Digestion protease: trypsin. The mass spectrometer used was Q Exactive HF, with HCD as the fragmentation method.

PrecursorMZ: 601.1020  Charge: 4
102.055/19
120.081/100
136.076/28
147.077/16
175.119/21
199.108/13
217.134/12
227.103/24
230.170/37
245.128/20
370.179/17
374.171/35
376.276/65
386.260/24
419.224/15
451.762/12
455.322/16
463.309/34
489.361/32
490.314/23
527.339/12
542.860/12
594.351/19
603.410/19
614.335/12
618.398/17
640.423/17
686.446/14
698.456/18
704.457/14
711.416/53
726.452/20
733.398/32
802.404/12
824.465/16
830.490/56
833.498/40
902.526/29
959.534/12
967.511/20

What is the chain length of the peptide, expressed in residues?
14 residues in total.

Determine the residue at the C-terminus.
K, lysine.

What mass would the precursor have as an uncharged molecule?
It comes to 2400.379 Da, via (m/z − 1.00728) × 4.

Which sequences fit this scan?
(tmt)-LFITEFPK(tmt)PEFMSK(tmt)
Match probability: 99%

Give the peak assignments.
Imm-F	120.081
y(1)	376.276
y(8)^2	711.416
b(5)	833.498
cleaved tag	230.170
internal-EFP	374.171
y(2)	463.309
y(6)	967.511
Imm-E	102.055
b(3)	603.410
y(3)	594.351
b(4)-H2O	686.446
b(4)	704.457

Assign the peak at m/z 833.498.
The peak at m/z 833.498 belongs to b(5), i.e. the first 5 residues (LFITE), charge 1+.

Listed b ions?
b3, b4 and b5.

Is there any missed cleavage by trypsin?
No.

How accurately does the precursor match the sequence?
Calculated m/z: 601.1007; error: +2.2 ppm.